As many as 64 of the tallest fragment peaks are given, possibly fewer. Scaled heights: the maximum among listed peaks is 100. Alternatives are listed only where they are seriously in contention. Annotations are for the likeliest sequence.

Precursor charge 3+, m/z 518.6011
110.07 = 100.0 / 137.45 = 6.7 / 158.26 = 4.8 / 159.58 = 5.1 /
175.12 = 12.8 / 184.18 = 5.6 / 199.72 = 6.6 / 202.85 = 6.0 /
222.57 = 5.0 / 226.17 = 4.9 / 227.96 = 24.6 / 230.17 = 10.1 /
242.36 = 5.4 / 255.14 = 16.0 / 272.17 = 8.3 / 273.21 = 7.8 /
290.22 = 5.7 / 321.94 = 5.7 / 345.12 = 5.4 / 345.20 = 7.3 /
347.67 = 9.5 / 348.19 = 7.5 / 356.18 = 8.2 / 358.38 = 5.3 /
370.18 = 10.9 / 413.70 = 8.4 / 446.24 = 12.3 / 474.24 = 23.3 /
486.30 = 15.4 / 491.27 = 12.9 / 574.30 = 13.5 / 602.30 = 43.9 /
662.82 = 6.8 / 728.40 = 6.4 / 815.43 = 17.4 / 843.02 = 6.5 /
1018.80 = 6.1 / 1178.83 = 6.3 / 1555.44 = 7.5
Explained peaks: 175.12: y1 +R, 272.17: y2 +P, 486.30: y4 +TL, 728.40: y6 +NQ, 815.43: y7 +S, 345.20: b1 +[+229.1629]-D, 474.24: b2 +E, 602.30: b3 +Q, 370.18: b4(2+) +H, 413.70: b5(2+) +S, 255.14: y2-17, 446.24: a2, 574.30: a3, 110.07: imm. H, 230.17: cleaved tag
Peptide call: [+229.1629]-DEQHSNQTLPR
ID confidence: almost certain
Alternatives: none found
Theoretical neutral mass: 1552.7797 Da; Precursor error: +1.2 ppm; Matched intensity: 63%; Bond coverage: 8 of 10; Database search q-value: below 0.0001; Source protein: CAP, isoform R (CAP, Q966V0); Position in protein: 908-918; Protein's organism: Drosophila melanogaster; Precursor neutral mass: 1552.781 Da; Stretches of unproven order: N6-Q7, T8-L9

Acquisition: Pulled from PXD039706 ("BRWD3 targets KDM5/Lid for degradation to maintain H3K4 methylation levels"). The sample material stems from Drosophila melanogaster. Proteolysis was carried out with trypsin. The fragmentation method was HCD, and the measurements were made on Orbitrap Fusion.